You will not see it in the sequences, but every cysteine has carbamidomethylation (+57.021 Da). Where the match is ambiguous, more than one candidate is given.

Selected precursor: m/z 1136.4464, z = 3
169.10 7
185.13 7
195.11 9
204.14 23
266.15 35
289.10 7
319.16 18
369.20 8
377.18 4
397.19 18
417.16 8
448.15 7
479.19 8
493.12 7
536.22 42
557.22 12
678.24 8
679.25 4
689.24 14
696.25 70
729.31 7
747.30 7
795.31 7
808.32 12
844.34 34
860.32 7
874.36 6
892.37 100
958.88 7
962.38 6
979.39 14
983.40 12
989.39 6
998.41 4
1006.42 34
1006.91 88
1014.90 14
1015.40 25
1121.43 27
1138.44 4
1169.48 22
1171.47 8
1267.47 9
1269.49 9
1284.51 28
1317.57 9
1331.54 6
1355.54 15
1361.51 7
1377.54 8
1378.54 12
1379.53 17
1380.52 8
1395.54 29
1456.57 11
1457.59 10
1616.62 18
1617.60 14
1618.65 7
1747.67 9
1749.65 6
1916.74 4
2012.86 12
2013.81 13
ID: IATDMM[Oxidation]EGNCQQPPAMCTADYNPVCGCDGK
Probability: 50%
Alternative assignments: IATDM[Oxidation]MEGNCQQPPAMCTADYNPVCGCDGK, 45%
Too few site-determining ions to place the modification firmly.
Labelled peaks (best match):
- 892.37: y8
- 1006.91: y18²⁺
- 696.25: y6
- 536.22: y5
- 266.15: internal PPA
- 1006.42: y9
- 1395.54: b12
- 1284.51: y11
- 204.14: y2
- 1169.48: y10
- 1616.62: y14
- 319.16: y3
- 397.19: internal PPAM
- 1379.53: b12-H2O+2i
- 1355.54: y12
- 689.24: internal PVCGCD
- 979.39: b9
- 1378.54: b12-H2O+i
- 557.22: internal PPAMC
- 808.32: b7
- 1267.47: b11
- 195.11: internal PP
- 1747.67: y15
- 1377.54: b12-H2O
- 678.24: y6-H2O
- 417.16: internal CQQ
- 479.19: y4
- 289.10: internal CQ
- 493.12: internal CGCD
- 185.13: b2
- 169.10: internal PA
- 448.15: internal M[Oxidation]EGN
- 1331.54: b12-CH4SO
- 962.38: b9-NH3
- 874.36: y8-H2O
- 989.39: y9-NH3

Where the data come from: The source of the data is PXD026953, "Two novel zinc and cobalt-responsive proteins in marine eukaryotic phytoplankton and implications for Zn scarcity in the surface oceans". Recorded for this sample: organism: Thalassiosira pseudonana; strain: CCMP1335; material: whole cells; treatment: cobalt added (no zinc); time: log phase; medium: EDTA-buffered trace metal seawater medium. The protease used was trypsin. Tandem mass spectra were obtained on Q Exactive.